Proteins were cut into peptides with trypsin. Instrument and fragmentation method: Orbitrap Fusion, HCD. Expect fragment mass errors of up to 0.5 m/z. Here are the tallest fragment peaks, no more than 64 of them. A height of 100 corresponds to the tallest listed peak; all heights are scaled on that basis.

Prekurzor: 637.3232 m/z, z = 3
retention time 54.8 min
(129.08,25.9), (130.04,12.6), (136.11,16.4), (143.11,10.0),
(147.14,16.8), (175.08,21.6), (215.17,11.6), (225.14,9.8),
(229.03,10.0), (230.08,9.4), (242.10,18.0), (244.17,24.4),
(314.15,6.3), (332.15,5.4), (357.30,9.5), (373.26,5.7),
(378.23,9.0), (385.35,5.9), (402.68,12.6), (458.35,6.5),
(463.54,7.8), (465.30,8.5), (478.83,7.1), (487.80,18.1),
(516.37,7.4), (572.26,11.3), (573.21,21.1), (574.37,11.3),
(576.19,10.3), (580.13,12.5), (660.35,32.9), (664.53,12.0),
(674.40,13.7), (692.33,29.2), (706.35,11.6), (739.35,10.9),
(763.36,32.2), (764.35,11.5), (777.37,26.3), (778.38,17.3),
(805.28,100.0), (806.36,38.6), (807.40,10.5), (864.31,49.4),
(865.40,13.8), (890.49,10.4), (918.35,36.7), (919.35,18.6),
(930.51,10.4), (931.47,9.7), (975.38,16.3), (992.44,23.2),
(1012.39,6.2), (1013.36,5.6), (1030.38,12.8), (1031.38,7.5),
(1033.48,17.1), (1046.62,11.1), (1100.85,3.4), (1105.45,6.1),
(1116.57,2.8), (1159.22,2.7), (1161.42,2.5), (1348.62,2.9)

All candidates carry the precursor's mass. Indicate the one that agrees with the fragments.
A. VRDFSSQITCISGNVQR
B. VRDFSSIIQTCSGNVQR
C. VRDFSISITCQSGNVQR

B = VRDFSSIIQTCSGNVQR. Counting the matched b and y ions gives 7 for A, 15 for B and 10 for C.

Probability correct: 99%
Fragment ions:
| m/z | ion |
|---|---|
| 175.08 | y1 |
| 487.80 | y9-H2O++ |
| 516.37 | y4 |
| 573.21 | y5 |
| 660.35 | y6 |
| 674.40 | b6-H2O |
| 692.33 | b6 |
| 763.36 | y7 |
| 764.35 | y7 M+1 |
| 777.37 | a7 |
| 805.28 | b7 |
| 806.36 | b7 M+1 |
| 864.31 | y8 |
| 865.40 | y8 M+1 |
| 918.35 | b8 |
| 919.35 | b8 M+1 |
| 975.38 | y9-NH3 |
| 992.44 | y9 |
| 1046.62 | b9 |
| 1105.45 | y10 |